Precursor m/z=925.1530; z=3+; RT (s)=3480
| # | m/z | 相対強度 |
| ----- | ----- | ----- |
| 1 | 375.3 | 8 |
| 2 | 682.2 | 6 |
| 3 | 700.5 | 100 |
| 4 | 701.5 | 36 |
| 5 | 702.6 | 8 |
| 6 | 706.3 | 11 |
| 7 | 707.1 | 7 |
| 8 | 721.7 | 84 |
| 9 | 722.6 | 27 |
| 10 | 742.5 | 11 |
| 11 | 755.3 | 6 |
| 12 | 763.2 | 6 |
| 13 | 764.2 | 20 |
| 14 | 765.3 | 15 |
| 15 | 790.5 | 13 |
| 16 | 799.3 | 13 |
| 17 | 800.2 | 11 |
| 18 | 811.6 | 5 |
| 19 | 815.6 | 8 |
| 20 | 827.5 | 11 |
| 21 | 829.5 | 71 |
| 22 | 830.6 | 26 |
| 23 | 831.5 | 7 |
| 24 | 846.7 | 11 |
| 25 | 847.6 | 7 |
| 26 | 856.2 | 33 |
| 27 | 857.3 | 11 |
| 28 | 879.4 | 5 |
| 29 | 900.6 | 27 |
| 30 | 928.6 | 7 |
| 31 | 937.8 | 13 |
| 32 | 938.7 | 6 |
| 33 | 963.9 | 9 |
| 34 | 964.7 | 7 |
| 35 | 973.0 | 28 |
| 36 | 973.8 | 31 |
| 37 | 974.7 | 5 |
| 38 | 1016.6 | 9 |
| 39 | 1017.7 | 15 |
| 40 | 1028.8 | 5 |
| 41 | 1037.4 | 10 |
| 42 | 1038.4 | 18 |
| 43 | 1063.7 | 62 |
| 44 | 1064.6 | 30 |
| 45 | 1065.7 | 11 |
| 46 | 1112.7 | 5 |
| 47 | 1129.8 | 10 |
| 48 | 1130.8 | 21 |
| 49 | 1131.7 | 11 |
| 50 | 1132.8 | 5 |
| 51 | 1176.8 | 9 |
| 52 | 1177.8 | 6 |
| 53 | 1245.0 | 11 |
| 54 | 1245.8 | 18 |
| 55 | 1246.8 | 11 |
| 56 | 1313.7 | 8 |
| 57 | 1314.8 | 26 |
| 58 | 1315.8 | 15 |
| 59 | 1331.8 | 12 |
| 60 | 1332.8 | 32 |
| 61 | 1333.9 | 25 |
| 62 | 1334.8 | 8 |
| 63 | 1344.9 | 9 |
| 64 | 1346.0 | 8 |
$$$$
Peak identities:
- 375.3: y3
- 700.5: y6
- 701.5: y6 iso1
- 721.7: y13^2
- 764.2: b15^2
- 790.5: b16-18^2
- 811.6: y7-18
- 829.5: y7
- 830.6: y7 iso1
- 856.2: b17^2
- 879.4: y16^2
- 900.6: y8
- 928.6: b18-18^2
- 937.8: b18^2
- 973.0: b19^2
- 1017.7: b10
- 1028.8: b20-18^2
- 1063.7: y9
- 1112.7: b11-18
- 1130.8: b11
- 1131.7: b11 iso1
- 1176.8: y10
- 1177.8: y10 iso1
- 1245.8: b12
- 1246.8: b12 iso1
- 1314.8: b13-18
- 1315.8: b13-18 iso1
- 1332.8: b13
- 1333.9: b13 iso1
- 1344.9: y12
- 1346.0: y12 iso1
Possible sequences:
- LPSPPGPQ(deam)ELLDSPPALYAEPLDSLR, 65%
Neutral mass: 2772.437 Da

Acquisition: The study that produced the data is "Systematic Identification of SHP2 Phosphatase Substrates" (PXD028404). The sample analysed here came from Homo sapiens. EGF-stimulated HEK293 cells; tryptic digestion; phosphopeptides enriched by PolyMAC after immunoprecipitation, or by PT66 pY antibody plus PolyMAC for global analysis; LC-MS/MS on LTQ Orbitrap Velos; Proteome Discoverer 2.2. The sample: strain: HEK293 SHP2 knockout; material: cells; genotype: SHP2 C459S/D425A substrate-trapping mutant; treatment: EGF. The protein sample was treated with trypsin for digestion. Mass spectrometer LTQ Orbitrap Velos, fragmentation CID. The fragment scans are low resolution (about ±0.5 m/z).